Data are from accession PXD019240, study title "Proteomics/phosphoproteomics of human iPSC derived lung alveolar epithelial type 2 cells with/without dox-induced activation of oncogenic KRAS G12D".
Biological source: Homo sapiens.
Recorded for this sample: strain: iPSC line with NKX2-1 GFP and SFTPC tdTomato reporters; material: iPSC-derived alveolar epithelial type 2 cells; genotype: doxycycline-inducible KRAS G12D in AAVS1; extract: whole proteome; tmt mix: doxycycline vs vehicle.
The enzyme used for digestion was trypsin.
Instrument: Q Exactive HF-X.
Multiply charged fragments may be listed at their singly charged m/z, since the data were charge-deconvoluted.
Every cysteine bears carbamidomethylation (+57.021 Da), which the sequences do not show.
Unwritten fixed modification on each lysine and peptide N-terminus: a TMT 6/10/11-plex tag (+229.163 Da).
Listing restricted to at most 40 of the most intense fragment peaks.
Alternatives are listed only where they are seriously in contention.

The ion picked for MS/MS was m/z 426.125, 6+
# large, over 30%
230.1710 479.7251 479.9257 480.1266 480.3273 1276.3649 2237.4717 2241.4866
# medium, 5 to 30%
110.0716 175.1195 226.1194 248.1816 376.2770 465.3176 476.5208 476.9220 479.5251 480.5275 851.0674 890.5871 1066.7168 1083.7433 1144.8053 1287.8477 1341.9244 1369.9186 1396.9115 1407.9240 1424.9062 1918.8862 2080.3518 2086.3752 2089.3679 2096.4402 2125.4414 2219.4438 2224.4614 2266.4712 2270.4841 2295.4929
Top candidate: ISKKPQVPKKPR
Match confidence: 90%
PTMs: only the fixed ones
Elemental formula: C104[13C]20H216N25[15N]5O25
Theoretical neutral mass: 2550.7076 Da
Matched intensity: 36%
Bonds covered: 4 of 11
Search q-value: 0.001
Observed mass: 2550.706 Da
Fragment assignments: y(1) (175.12) | whole tag (230.17) | y(5)-NH3 (1066.72) | y(5) (1083.74) | b(4) (1144.81) | precursor^2 (1276.36) | a(6) (1341.92) | b(6) (1369.92) | y(8) (1407.92)